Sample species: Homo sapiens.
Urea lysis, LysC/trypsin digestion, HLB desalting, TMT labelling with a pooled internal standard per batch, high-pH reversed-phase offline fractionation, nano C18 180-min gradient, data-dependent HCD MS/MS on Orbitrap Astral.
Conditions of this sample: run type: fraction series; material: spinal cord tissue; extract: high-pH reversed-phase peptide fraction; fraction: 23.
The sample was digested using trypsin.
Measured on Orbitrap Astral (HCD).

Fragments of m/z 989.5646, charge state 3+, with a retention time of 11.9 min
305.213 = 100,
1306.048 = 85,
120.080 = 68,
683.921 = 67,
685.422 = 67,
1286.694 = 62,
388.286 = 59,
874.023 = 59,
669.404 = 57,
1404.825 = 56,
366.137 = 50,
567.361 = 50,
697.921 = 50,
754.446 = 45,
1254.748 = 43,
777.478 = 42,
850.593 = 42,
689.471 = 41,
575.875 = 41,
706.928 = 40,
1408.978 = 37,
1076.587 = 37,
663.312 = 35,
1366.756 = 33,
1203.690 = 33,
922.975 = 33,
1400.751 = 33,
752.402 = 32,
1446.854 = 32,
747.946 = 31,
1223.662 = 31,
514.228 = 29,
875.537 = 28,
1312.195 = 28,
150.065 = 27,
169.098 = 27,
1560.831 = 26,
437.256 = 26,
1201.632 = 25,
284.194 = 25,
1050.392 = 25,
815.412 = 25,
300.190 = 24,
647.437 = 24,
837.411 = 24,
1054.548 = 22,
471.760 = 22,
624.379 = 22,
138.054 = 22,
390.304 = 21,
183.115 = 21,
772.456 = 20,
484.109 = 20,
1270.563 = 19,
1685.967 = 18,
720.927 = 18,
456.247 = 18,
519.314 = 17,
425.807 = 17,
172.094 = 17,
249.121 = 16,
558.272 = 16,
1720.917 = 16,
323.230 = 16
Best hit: [TMTpro]-LK[TMTpro]DPANFQYPAESVLAYK[TMTpro] (prob. 90%)
Mods: a TMTpro tag on the N-terminus, a TMTpro tag on K2 and a TMTpro tag on K18
Matched intensity: 22%
Backbone bonds with an ion: 6 of 17
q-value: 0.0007
Neutral mass: 2965.672 Da
Order not shown by the fragments: L1-K2, D3-A5, Q8-Y9, P10-L15, A16-K18
Peak assignments:
* 120.080 = immonium F
* 305.213 = whole tag
* 390.304 = a1
* 425.807 = b2(2+)
* 567.361 = b5(2+)
* 624.379 = b6(2+)
* 685.422 = y3
* 697.921 = b7(2+)
* 850.593 = b2
* 1076.587 = b14-17(2+)
* 1685.967 = b9